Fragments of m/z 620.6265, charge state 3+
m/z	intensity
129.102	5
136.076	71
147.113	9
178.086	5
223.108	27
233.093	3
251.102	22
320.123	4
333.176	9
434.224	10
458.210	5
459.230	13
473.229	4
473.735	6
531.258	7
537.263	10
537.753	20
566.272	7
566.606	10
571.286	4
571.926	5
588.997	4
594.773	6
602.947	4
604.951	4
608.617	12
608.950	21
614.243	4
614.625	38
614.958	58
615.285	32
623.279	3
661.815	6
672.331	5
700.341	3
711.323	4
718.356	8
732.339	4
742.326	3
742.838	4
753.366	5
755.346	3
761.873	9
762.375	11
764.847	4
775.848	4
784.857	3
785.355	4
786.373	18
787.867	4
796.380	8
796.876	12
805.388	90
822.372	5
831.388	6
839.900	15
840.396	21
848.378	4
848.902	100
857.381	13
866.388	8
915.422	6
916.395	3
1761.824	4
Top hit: YSSSIRNHENTHTGEK
How sure: 0.99
Share of listed intensity explained: 78%; Bonds covered: 12 of 15; Precursor neutral mass: 1858.858 Da
Fragment annotation:
129.102	5	y1-H2O
136.076	71	imm(Y)
147.113	9	y1
178.086	5	unknown
223.108	27	a2
233.093	3	b2-H2O
251.102	22	b2
320.123	4	b3-H2O
333.176	9	y3
434.224	10	y4
458.210	5	y8++
459.230	13	unknown
473.229	4	b8++
473.735	6	unknown
531.258	7	unknown
537.263	10	y14+++
537.753	20	b9++
566.272	7	y15+++
566.606	10	y15+++ 13C
571.286	4	y5
571.926	5	unknown
588.997	4	unknown
594.773	6	b10++
602.947	4	unknown
604.951	4	unknown
608.617	12	unknown
608.950	21	unknown
614.243	4	unknown
614.625	38	precursor-H2O+++
614.958	58	precursor-NH3+++
615.285	32	unknown
623.279	3	unknown
661.815	6	y11++
672.331	5	y6
700.341	3	unknown
711.323	4	unknown
718.356	8	y12++
732.339	4	unknown
742.326	3	unknown
742.838	4	unknown
753.366	5	y13-NH3++
755.346	3	b13-H2O++
761.873	9	y13++
762.375	11	y13++ 13C
764.847	4	unknown
775.848	4	unknown
784.857	3	unknown
785.355	4	unknown
786.373	18	y7
787.867	4	unknown
796.380	8	y14-H2O++
796.876	12	y14-NH3++
805.388	90	y14++
822.372	5	unknown
831.388	6	unknown
839.900	15	y15-H2O++
840.396	21	y15-NH3++
848.378	4	b15-H2O++
848.902	100	y15++
857.381	13	b15++
866.388	8	unknown
915.422	6	y8
916.395	3	unknown
1761.824	4	unknown

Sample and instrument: Sample details: run type: standard. Fragmentation was done with HCD. The sample consists of synthetic peptides.